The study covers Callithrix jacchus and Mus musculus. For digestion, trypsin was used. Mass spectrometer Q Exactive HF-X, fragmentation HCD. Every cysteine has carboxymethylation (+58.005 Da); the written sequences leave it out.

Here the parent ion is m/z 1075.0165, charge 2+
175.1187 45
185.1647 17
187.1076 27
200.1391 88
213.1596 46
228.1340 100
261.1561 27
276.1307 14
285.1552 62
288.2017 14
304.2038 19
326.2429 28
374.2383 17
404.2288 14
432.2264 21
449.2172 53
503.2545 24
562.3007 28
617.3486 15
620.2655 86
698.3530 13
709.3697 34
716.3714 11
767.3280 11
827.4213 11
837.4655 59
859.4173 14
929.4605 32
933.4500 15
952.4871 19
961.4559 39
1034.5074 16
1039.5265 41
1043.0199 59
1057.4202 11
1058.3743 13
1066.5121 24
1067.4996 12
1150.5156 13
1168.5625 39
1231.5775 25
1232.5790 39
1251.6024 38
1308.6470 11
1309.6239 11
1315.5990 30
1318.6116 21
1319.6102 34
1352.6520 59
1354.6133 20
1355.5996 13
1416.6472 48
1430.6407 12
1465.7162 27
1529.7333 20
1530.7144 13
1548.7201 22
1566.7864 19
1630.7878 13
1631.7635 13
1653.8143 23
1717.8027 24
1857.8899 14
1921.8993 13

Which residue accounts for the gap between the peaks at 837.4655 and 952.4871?
Between the peaks lies a gap of 115.0216, matching aspartate (D), for which the residue mass is 115.0269.

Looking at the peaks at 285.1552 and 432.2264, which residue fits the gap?
The gap is 147.0712, which matches phenylalanine (F), residue mass 147.0684.

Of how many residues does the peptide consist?
18 amino acid residues.

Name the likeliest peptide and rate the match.
#1 NIGFSTLTM[+15.9949]ESDKFICIR | 0.99

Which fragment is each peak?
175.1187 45 y1
185.1647 17 ?
187.1076 27 ?
200.1391 88 a2
213.1596 46 ?
228.1340 100 b2
261.1561 27 ?
276.1307 14 ?
285.1552 62 b3
288.2017 14 y2
304.2038 19 ?
326.2429 28 ?
374.2383 17 ?
404.2288 14 a4
432.2264 21 b4
449.2172 53 y3
503.2545 24 ?
562.3007 28 y4
617.3486 15 ?
620.2655 86 ?
698.3530 13 ?
709.3697 34 y5
716.3714 11 ?
767.3280 11 ?
827.4213 11 ?
837.4655 59 y6
859.4173 14 y14(2+)
929.4605 32 y16-CH4SO(2+)
933.4500 15 ?
952.4871 19 y7
961.4559 39 y16(2+)
1034.5074 16 ?
1039.5265 41 y8
1043.0199 59 p-CH4SO(2+)
1057.4202 11 ?
1058.3743 13 ?
1066.5121 24 p-NH3(2+)
1067.4996 12 ?
1150.5156 13 ?
1168.5625 39 y9
1231.5775 25 ?
1232.5790 39 ?
1251.6024 38 y10-CH4SO
1308.6470 11 ?
1309.6239 11 ?
1315.5990 30 y10
1318.6116 21 ?
1319.6102 34 ?
1352.6520 59 y11-CH4SO
1354.6133 20 ?
1355.5996 13 ?
1416.6472 48 y11
1430.6407 12 ?
1465.7162 27 ?
1529.7333 20 y12
1530.7144 13 ?
1548.7201 22 ?
1566.7864 19 y13-CH4SO
1630.7878 13 y13
1631.7635 13 ?
1653.8143 23 y14-CH4SO
1717.8027 24 y14
1857.8899 14 ?
1921.8993 13 y16

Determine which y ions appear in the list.
y1, y2, y3, y4, y5, y6, y7, y8, y9, y10, y11, y12, y13, y14 and y16.

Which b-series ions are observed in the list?
b2, b3 and b4.

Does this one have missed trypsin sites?
1, on the C-terminal side of K13.